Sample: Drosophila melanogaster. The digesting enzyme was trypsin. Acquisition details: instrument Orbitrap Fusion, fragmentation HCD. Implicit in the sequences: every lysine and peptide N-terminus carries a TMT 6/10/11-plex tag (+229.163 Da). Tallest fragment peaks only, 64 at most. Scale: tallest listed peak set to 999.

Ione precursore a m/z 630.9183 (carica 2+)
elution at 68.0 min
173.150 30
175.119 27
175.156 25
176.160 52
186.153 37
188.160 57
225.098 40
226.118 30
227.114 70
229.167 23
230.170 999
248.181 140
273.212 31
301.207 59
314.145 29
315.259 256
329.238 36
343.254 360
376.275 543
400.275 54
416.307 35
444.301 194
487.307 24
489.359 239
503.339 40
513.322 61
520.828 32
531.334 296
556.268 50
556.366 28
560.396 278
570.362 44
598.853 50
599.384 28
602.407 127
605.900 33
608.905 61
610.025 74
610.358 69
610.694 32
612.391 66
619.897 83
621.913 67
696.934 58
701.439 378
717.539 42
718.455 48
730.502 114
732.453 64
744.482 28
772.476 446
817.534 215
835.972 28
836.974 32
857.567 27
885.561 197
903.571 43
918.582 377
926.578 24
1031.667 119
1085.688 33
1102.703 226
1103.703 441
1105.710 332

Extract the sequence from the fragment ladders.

The precursor appears at m/z 630.9183 with charge 2+; its neutral mass is 1259.822 Da.

Here is the y series, read from the C-terminus and starting from water plus a proton (19.018):
y1 376.275: +357.257 = K(+229.16)
y2 489.359: +113.084 = L/I
y3 560.396: +71.037 = A
y5 730.502: +170.106 = a mass that would fit A + V, or G + L/I
y6 817.534: +87.032 = S
y7 918.582: +101.048 = T
Between the last y ion and the whole peptide (MH+): 342.25 = L/I with the terminal +229.16

Reading the b ions from the N-terminus, with a proton (1.007) as the start:
b1 343.254: +342.247 = L/I with the terminal +229.16
b2 444.301: +101.047 = T
b3 531.334: +87.033 = S
b5 701.439: +170.105 = a mass that would fit A + V, or G + L/I
b6 772.476: +71.037 = A
b7 885.561: +113.085 = L/I
Step from the last b ion to MH+ less water: 357.26 = K(+229.16)

So far the sequence reads LTS[gap 170.105]ALK, with masses in place of the unread parts. Any L could be I.

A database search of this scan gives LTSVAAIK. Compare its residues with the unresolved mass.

VA weighs 170.106, for the gap of 170.105.
The peptide's calculated mass is 1259.822 Da.

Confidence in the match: 99%
Annotated peaks: 376.275 -> y1 +K | 489.359 -> y2 +I | 560.396 -> y3 +A | 730.502 -> y5 +VA | 817.534 -> y6 +S | 918.582 -> y7 +T | 343.254 -> b1 +L | 444.301 -> b2 +T | 531.334 -> b3 +S | 701.439 -> b5 +VA | 772.476 -> b6 +A | 885.561 -> b7 +I | 513.322 -> b3-H2O | 612.391 -> b4-H2O | 315.259 -> a1 | 416.307 -> a2 | 503.339 -> a3 | 744.482 -> a6 | 857.567 -> a7 | 621.913 -> prec-H2O++ | 230.170 -> cleaved tag